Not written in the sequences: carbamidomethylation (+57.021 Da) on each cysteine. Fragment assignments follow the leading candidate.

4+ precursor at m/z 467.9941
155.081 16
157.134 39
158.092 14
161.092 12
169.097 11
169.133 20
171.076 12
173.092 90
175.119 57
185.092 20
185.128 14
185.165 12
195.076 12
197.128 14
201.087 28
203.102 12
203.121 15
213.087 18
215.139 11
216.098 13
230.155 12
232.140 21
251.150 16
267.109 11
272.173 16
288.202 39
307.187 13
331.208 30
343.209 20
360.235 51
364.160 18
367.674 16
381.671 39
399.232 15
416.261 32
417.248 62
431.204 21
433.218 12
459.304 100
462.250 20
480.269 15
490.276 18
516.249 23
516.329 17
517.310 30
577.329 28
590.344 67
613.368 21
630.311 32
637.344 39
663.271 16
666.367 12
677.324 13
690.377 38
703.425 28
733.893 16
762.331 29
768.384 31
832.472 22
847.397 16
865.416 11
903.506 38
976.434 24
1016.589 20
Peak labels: y3 = 360.24, y4 = 459.30, y4 2+ = 230.16, y5 = 590.34, y6 = 703.43, y7 = 832.47, y8 = 903.51, y9 = 1016.59, y10 2+ = 577.33, y12 2+ = 690.38, y13 2+ = 733.89, b2 = 173.09, y3-NH3 = 343.21, b2-H2O = 155.08, PEH internal = 364.16, PEHLAE internal = 677.32
Peptide: TAETSPEHLAELMVGRK
Conf.: near certain, 99%
Molecular formula: C79H133N23O27S
Theoretical neutral mass: 1867.9462 Da
Mass error: +0.6 ppm
Intensity explained: 36%
Backbone bonds with an ion: 11 of 16
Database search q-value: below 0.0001
Protein: Sugar ABC transporter, ATP-binding protein (SPO0378, Q5LXG3)
Taxon: Ruegeria pomeroyi
Order not shown by the fragments: T1-A2, E3-T4, P6-E7, G15-K17

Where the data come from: Species in the dataset: Alteromonas macleodii and Ruegeria pomeroyi DSS-3. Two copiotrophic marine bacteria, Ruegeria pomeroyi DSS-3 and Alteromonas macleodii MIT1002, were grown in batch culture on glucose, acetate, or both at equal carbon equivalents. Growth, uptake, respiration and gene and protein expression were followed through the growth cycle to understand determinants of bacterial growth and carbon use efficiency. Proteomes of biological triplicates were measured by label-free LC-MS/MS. Sample conditions: strain: DSS-3; material: cells; medium: glucose + acetate. Proteins were subjected to digestion with trypsin. For these measurements the instrument was Orbitrap Fusion.